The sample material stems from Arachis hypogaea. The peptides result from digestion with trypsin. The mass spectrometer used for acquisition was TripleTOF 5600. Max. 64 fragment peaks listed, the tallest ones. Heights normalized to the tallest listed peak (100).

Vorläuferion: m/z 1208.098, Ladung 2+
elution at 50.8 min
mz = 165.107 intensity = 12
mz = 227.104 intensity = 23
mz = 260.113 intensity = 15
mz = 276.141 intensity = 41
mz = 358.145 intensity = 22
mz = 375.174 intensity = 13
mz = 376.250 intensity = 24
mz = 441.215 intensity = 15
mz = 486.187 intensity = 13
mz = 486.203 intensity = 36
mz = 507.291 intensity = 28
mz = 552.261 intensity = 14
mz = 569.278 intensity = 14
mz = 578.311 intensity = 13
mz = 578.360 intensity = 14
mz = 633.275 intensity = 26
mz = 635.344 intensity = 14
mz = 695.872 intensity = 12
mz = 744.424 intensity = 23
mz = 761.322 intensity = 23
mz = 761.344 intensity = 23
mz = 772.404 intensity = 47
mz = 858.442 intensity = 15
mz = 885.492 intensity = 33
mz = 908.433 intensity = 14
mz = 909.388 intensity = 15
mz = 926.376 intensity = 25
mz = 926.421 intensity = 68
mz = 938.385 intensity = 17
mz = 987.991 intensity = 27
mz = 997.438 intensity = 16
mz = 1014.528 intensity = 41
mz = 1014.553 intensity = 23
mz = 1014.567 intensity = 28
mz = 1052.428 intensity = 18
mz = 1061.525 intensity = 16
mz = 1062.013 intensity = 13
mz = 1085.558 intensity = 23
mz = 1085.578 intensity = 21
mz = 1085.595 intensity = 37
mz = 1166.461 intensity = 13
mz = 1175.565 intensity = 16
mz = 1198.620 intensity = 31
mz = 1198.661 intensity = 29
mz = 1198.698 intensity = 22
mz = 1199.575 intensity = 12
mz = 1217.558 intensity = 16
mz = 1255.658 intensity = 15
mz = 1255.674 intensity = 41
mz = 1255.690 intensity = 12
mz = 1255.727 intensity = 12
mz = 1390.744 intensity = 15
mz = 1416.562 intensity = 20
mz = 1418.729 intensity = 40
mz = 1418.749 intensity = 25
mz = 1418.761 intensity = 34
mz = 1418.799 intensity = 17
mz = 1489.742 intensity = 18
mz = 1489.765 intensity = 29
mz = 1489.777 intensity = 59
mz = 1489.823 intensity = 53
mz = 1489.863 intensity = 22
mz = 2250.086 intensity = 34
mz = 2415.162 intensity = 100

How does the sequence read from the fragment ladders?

A precursor at m/z 1208.098 with charge 2+ means a neutral mass of 2414.181 Da.

The y series goes from the C-terminus, and its starting value is water plus a proton (19.018):
y 441.215: +422.197 = a gap of unknown composition
y 569.278: +128.063 = Q
y 926.421: +357.143 = a gap of unknown composition
The last y ion falls 1488.77 short of MH+, which corresponds to a gap of unknown composition

b series, N-terminal end first, starting from the mass of a proton (1.007):
b1 376.250: +375.243 = A with the terminal +304.21
b2 507.291: +131.041 = M
b 635.344: +128.053 = a gap, perhaps Q, or A + G
b 772.404: +137.060 = H
b 885.492: +113.088 = L/I
b 1014.528: +129.036 = E
b 1085.578: +71.050 = A
b 1198.661: +113.083 = L/I
b 1255.674: +57.013 = G
b 1418.749: +163.075 = Y
b 1489.777: +71.028 = A
b 2250.086: +760.309 = a gap of unknown composition
Delta (MH+ - H2O - last b): 147.09 = F

Joining the ladders at b 2250.086 and y 441.215: 275.10 = a gap, perhaps M(+15.99) + Q

These steps get as far as [iTRAQ8plex]-AM{128.053}HLEALGYA{357.143}Q{275.10}F, leaving the gaps open. Mass does not tell L from I, so L stands for either.

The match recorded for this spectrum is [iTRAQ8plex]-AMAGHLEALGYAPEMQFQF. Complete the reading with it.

128.053 = AG (calculated 128.059)
357.143 = PEM (calculated 357.136)
275.10 = FQ (calculated 275.127)
Total: 2414.171 Da calculated, 2414.181 Da from the precursor.

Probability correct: 99%
Annotation: [(358.145, "internal PEM"), (376.250, "b1"), (441.215, "y3"), (486.203, "internal PEMQ"), (507.291, "b2"), (569.278, "y4"), (633.275, "internal PEMQF"), (635.344, "b4"), (772.404, "b5"), (858.442, "b14 2+"), (885.492, "b6"), (909.388, "y7-NH3"), (926.421, "y7"), (987.991, "b16 2+"), (997.438, "y8"), (1014.528, "b7"), (1061.525, "b17 2+"), (1085.578, "b8"), (1198.661, "b9"), (1199.575, "prec-NH3 2+"), (1255.674, "b10"), (1390.744, "a11"), (1418.749, "b11"), (1489.777, "b12"), (2250.086, "b18")]